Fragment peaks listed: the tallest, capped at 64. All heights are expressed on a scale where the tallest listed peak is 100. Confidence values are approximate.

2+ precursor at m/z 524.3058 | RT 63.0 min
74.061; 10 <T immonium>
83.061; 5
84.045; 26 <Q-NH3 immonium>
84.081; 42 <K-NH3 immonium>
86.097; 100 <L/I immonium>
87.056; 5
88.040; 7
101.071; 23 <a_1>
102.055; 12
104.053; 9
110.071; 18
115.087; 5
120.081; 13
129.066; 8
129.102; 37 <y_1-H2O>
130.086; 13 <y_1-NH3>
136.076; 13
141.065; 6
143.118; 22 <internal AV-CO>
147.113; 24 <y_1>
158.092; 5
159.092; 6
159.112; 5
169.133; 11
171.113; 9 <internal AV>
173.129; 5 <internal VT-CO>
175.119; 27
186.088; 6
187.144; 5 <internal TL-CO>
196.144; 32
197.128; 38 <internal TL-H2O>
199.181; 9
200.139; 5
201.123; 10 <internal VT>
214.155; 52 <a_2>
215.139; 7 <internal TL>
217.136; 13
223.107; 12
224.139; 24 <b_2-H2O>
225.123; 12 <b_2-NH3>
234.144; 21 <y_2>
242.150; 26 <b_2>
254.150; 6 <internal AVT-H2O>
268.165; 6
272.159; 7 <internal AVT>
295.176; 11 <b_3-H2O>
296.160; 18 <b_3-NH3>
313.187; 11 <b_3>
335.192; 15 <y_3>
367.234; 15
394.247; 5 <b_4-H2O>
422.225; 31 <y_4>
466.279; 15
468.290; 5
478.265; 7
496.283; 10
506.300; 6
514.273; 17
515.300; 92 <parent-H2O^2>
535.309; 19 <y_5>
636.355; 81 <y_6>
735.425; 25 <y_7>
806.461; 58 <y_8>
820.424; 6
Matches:
- QLAVTLSTSK | high, 99%
Elemental formula: C45H82N12O16 | Bond coverage: 8 of 9 | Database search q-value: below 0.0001 | Protein: Thiosulfate sulfurtransferase/rhodanese-like domain-containing protein 2 (TSTD2, Q5T7W7) | Observed mass: 1046.597 Da

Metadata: The study's record names Homo sapiens and Mus musculus. Enzyme: trypsin. Spectra from Q Exactive.